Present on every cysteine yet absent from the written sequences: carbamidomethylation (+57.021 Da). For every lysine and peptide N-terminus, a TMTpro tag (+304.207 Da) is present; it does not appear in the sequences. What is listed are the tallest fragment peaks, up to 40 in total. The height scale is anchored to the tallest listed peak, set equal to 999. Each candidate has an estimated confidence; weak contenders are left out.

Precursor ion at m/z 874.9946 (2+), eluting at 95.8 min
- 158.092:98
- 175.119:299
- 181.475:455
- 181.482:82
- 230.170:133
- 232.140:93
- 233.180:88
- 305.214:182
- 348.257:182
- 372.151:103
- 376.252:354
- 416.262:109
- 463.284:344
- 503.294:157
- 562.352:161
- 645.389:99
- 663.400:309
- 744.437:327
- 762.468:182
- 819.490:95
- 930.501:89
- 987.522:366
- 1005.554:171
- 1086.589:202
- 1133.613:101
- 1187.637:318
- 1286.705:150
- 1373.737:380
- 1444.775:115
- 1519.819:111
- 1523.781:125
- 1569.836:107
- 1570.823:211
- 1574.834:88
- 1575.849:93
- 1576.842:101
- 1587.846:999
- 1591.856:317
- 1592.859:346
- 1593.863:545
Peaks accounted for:
- 175.119: y1
- 232.140: y2
- 416.262: y4
- 503.294: y5
- 744.437: y7
- 930.501: y9
- 987.522: y10
- 1086.589: y11
- 1187.637: y12
- 1286.705: y13
- 1373.737: y14
- 376.252: b1
- 463.284: b2
- 562.352: b3
- 663.400: b4
- 762.468: b5
- 819.490: b6
- 1005.554: b8
- 1133.613: b9
- 158.092: y1-NH3
- 645.389: b4-H2O
- 348.257: a1
- 372.151: internal-GGEQ
- 305.214: tag ion
Rank 1: ASVTVGGEQISAIGR (high, 99%)
PTMs: only the fixed ones
Chemical formula: C68[13C]7H130N20[15N]2O25
Explained intensity: 55%
Cleavages seen: 12 of 14

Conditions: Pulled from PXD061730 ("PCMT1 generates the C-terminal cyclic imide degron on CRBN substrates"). The study covers Homo sapiens and Mus musculus. Conditions of this sample: run type: fraction series; material: hippocampus; tmt channels: wild type and Crbn knockout mice (4 each); fraction: 7. Protease for the digest: trypsin. MS/MS on Orbitrap Eclipse, fragmentation by HCD.